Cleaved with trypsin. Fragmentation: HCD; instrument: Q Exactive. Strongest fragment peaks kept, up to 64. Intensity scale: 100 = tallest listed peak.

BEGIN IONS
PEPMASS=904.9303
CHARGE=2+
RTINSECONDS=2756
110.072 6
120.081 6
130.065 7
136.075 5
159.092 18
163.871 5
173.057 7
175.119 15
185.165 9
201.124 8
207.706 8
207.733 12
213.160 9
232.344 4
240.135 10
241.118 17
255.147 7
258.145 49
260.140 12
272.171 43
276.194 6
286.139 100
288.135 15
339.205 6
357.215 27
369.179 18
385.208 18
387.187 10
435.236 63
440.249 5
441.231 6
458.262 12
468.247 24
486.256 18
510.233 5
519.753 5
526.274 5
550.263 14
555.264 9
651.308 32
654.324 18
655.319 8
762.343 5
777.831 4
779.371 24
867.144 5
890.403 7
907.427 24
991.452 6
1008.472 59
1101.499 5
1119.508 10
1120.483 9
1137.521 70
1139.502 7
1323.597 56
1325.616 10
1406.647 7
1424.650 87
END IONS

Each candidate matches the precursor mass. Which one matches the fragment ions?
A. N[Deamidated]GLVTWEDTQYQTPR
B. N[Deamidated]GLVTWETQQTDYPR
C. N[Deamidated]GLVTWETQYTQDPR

Candidate B: N[Deamidated]GLVTWETQQTDYPR. Matches (b and y ions) = 10 for A, 15 for B and 12 for C.

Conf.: 98%
Peak annotations:
| m/z | ion |
|---|---|
| 286.139 | b3 |
| 1424.650 | y11 |
| 1137.521 | y9 |
| 435.236 | y3 |
| 1008.472 | y8 |
| 1323.597 | y10 |
| 258.145 | a3 |
| 272.171 | y2 |
| 651.308 | y5 |
| 357.215 | a4 |
| 907.427 | y7 |
| 468.247 | b5-H2O |
| 779.371 | y6 |
| 385.208 | b4 |
| 159.092 | W immonium |
| 486.256 | b5 |
| 654.324 | b6-H2O |
| 288.135 | int TW |
| 175.119 | y1 |
| 550.263 | y4 |
| 458.262 | a5 |
| 260.140 | int TW-CO |
| 1119.508 | y9-H2O |
| 1120.483 | y9-NH3 |
| 213.160 | int LV |
| 185.165 | int LV-CO |
| 201.124 | int VT |
| 1406.647 | y11-H2O |
| 173.057 | b2 |
| 255.147 | y2-NH3 |
| 890.403 | y7-NH3 |
| 991.452 | y8-NH3 |
| 762.343 | y6-NH3 |
| 136.075 | Y immonium |